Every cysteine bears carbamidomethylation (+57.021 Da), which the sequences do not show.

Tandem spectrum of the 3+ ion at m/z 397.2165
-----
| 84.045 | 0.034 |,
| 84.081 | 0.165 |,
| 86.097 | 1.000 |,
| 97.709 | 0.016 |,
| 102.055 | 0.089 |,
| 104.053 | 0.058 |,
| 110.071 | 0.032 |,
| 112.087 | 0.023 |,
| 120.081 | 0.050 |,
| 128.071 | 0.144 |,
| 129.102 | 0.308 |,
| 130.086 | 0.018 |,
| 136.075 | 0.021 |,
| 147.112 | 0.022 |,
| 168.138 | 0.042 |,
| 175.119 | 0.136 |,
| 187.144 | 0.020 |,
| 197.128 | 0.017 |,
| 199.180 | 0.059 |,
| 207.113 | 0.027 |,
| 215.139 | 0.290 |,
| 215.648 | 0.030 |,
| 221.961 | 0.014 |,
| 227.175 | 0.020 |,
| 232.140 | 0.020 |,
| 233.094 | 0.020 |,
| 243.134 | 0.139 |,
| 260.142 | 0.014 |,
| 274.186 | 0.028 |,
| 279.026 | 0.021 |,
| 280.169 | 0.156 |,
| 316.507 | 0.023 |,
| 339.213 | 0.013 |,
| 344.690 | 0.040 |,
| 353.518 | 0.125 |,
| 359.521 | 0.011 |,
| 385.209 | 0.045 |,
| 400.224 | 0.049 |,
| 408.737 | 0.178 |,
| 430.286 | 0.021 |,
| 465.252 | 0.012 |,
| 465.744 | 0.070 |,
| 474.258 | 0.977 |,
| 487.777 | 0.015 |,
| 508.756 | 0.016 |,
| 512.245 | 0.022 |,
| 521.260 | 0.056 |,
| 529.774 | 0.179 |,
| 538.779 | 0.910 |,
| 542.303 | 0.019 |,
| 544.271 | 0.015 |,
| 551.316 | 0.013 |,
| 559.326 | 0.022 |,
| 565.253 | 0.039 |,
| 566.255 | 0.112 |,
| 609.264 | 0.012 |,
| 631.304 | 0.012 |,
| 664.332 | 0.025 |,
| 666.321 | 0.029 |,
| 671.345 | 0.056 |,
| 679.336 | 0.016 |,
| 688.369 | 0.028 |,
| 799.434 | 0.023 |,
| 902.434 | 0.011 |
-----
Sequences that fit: {"LEMKEERVR": 0.99}
PTMs: none
Formula: C49H88N16O16S
Calculated monoisotopic mass: 1188.6285 Da
Bonds covered: 8 of 8
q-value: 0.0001
Protein match: Small kinetochore-associated protein (KNSTRN, Q9Y448)
Measured neutral mass: 1188.628 Da
Residues whose order the peaks leave open: none
Fragment ions: 84.05 immonium E-H2O; 84.08 immonium K-NH3; 86.10 immonium L/I; 102.06 immonium E; 104.05 immonium M; 112.09 immonium R-NH3; 175.12 y1+; 215.14 a2+; 215.65 y3++; 243.13 b2+; 260.14 internal-MK; 274.19 y2+; 280.17 y4++; 316.51 y7+++; 344.69 y5++; 359.52 y8+++; 400.22 y6-NH3++; 408.74 y6++; 430.29 y3+; 465.25 y7-H2O++; 465.74 y7-NH3++; 474.26 y7++; 529.77 y8-H2O++; 538.78 y8++; 542.30 y4-NH3+; 559.33 y4+; 671.35 y5-NH3+; 688.37 y5+; 799.43 y6-NH3+

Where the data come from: Organisms in this study: Homo sapiens and Mus musculus. The peptides come from proteins digested with trypsin. Instrument = Q Exactive.